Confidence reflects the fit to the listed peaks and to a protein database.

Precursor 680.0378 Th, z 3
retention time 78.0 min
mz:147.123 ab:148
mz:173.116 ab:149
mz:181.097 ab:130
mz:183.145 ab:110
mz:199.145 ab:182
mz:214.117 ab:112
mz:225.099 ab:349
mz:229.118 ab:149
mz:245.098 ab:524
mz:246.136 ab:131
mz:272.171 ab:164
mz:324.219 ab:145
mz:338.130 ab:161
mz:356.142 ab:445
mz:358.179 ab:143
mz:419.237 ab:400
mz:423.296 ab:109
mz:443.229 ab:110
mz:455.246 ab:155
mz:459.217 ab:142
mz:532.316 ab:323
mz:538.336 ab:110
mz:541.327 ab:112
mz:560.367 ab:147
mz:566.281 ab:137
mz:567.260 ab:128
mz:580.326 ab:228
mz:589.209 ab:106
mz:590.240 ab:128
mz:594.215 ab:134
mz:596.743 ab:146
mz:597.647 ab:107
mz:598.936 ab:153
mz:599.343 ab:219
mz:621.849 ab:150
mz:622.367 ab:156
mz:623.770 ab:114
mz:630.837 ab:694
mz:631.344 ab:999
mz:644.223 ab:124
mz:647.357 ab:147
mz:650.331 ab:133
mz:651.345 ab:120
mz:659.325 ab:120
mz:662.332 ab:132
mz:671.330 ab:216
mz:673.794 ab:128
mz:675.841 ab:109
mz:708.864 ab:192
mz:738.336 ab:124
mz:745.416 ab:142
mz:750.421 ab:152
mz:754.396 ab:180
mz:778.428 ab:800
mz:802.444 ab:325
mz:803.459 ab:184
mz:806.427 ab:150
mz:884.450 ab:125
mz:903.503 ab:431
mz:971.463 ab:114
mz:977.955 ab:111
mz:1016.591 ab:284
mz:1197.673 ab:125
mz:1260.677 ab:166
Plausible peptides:
1. SHMPLLVPM(ox)LTGNVLFPR: 99%
Formula: C93H152N24O23S2
Precursor mass error: +0.6 ppm
Matched intensity: 45%
Backbone bonds with an ion: 10 of 17
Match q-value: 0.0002
Protein match: Peptidase M16, alpha subunit, putative (TGME49_202680, S8GED8)
Position in protein: 221-238
Protein's organism: Toxoplasma gondii
Precursor neutral mass: 2037.092 Da
Order not fixed by the main ion series: S1-H2, P4-L5, L6-V7, P8-M9, G12-V14, P17-R18
Ions assigned: b2 = 225.099; y2 = 272.171; b3-H2O = 338.130; b3 = 356.142; internal-PM(ox)L = 358.179; y3 = 419.237; internal-PLLV = 423.296; y4 = 532.316; b5 = 566.281; y11²⁺ = 630.837; y11²⁺ isotope = 631.344; b7 = 778.428; y7 = 802.444; y8 = 903.503; y9 = 1016.591; y11 = 1260.677

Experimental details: Origin (species): Toxoplasma gondii ME49. Experimental condition: extract: streptavidin enrichment of biotinylated proteins, in-gel tryptic digest. The protease here was trypsin.